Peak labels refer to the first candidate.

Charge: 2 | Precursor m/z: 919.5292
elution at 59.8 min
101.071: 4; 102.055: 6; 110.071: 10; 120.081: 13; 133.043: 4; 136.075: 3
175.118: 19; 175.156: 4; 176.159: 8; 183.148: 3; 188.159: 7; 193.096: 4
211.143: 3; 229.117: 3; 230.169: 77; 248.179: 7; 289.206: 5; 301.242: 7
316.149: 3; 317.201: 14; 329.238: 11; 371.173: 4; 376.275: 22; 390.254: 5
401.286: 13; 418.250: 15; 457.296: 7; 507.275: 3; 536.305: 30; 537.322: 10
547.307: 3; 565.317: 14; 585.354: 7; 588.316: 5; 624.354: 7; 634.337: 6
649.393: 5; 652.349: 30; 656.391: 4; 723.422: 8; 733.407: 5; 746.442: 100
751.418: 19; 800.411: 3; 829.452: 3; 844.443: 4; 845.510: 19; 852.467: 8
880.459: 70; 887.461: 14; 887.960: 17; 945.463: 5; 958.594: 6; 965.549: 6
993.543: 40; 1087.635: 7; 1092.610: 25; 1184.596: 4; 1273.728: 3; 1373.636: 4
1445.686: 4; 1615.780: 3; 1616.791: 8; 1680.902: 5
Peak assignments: 746.44 y4; 230.17 intact tag; 880.46 b6; 993.54 b7; 652.35 b4; 536.31 y2; 1092.61 b8; 376.28 y1; 845.51 y5; 751.42 b5; 418.25 b2; 565.32 b3; 317.20 b1; 120.08 Imm-F; 537.32 a3; 852.47 a6; 723.42 a5; 624.35 a4; 1087.64 y7; 958.59 y6; 102.06 Imm-E; 634.34 b4-H2O; 965.55 a7; 289.21 a1; 390.25 a2; 649.39 y3; 733.41 b5-H2O; 133.04 Imm-C(cam); 371.17 int. PIC[+57.0215]; 229.12 int. VE; 316.15 int. SVE; 183.15 int. PI-CO; 211.14 int. PI; 547.31 b3-H2O; 1273.73 y9
Best candidate: [+229.1629]-STFSVEIVPIC[+57.0215]K[+229.1629]
Conf.: 99%
Modified residues: a TMT 6/10/11-plex tag on the N-terminus, carbamidomethylation on C11 and a TMT 6/10/11-plex tag on K12
Matched intensity: 75%
Bond coverage: 11 of 11
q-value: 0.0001
From protein: 60S ribosomal export protein NMD3 (NMD3, Q96D46)
Residues: 240-251
Species: Homo sapiens
Neutral mass: 1837.044 Da

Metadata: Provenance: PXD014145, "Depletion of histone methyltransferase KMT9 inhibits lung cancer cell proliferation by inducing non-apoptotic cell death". Origin (species): Homo sapiens. Recorded for this sample: strain: A549; material: cells; time: 3 days after transfection; medium: DMEM with 10% fetal calf serum; mixed conditions: siControl and siKMT9alpha knock-down, 4 replicates each. Protease: trypsin. Run on Q Exactive, fragmented with HCD.